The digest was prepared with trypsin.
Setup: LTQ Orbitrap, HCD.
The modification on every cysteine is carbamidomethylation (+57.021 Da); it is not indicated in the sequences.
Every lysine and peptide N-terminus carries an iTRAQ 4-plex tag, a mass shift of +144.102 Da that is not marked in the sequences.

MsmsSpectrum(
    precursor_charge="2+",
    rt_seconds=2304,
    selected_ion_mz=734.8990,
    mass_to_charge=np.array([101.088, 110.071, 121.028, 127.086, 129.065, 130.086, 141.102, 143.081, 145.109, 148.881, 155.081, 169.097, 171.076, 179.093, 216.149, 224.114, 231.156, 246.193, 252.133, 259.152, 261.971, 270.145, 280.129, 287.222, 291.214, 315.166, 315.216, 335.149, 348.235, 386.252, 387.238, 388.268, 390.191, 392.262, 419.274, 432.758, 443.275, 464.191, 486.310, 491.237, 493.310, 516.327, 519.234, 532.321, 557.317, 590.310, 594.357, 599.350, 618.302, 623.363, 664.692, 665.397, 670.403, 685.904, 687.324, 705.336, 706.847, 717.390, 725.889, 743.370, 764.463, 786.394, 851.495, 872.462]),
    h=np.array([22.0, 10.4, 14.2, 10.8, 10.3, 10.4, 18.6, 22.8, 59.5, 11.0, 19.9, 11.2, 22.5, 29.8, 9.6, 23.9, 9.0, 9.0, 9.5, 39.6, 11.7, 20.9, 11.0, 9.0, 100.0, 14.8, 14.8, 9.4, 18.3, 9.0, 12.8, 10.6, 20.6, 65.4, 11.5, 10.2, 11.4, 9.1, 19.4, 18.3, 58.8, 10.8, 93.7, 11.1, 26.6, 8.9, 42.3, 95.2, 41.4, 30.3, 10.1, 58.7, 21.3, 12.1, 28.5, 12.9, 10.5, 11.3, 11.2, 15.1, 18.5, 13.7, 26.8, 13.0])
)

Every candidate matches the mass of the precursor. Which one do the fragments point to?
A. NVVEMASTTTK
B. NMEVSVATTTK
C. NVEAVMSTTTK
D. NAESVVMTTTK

Answer: B, NMEVSVATTTK. Count of matched b and y ions: 5 for A, 12 for B, 5 for C and 5 for D.

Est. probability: 99%
Peak labels: 291.214 y1+ | 392.262 y2+ | 493.310 y3+ | 594.357 y4+ | 665.397 y5+ | 764.463 y6+ | 851.495 y7+ | 259.152 b1+ | 390.191 b2+ | 519.234 b3+ | 618.302 b4+ | 705.336 b5+ | 687.324 b5-H2O+ | 786.394 b6-H2O+ | 231.156 a1+ | 491.237 a3+ | 590.310 a4+ | 725.889 p-H2O++ | 145.109 cleaved tag